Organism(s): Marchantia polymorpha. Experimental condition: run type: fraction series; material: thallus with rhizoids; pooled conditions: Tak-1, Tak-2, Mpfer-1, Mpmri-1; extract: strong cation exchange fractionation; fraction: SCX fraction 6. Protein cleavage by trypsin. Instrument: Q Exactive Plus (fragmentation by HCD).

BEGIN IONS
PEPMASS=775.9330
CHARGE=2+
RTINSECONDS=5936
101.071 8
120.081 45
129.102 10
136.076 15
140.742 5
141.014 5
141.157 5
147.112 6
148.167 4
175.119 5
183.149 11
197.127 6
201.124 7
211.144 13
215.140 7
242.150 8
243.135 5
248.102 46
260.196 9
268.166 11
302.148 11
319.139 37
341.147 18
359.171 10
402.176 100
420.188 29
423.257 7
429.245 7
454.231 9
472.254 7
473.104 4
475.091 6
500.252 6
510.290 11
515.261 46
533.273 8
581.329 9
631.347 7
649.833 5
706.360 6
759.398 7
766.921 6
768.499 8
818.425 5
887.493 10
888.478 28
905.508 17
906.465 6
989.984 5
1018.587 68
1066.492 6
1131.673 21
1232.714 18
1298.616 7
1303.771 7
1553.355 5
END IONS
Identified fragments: 147.112 [y1], 260.196 [y2], 423.257 [y3], 510.290 [y4], 581.329 [y5], 905.508 [y8], 1018.587 [y9], 1131.673 [y10], 1232.714 [y11], 1303.771 [y12], 248.102 [b2], 319.139 [b3], 420.188 [b4], 533.273 [b5], 129.102 [y1-H2O], 887.493 [y8-H2O], 888.478 [y8-NH3], 402.176 [b4-H2O], 515.261 [b5-H2O], 766.921 [p-H2O(2+)], 197.127 [int PV], 215.140 [int TI], 242.150 [int IQ], 268.166 [int PVA], 631.347 [int PVASYL], 101.071 [Q immonium], 120.081 [F immonium], 136.076 [Y immonium]
Leading candidate: (carb)-GFATIIQPVASYLK
Confidence: strong, 90%
Close rivals: none
Modified residues: carbamylation on the N-terminus
Molecular formula: C73H115N17O20
Calculated monoisotopic mass: 1549.8504 Da
Cleavages seen: 10 of 13
Measured neutral mass: 1549.851 Da
Order taken from the database: G1-F2, Q7-V9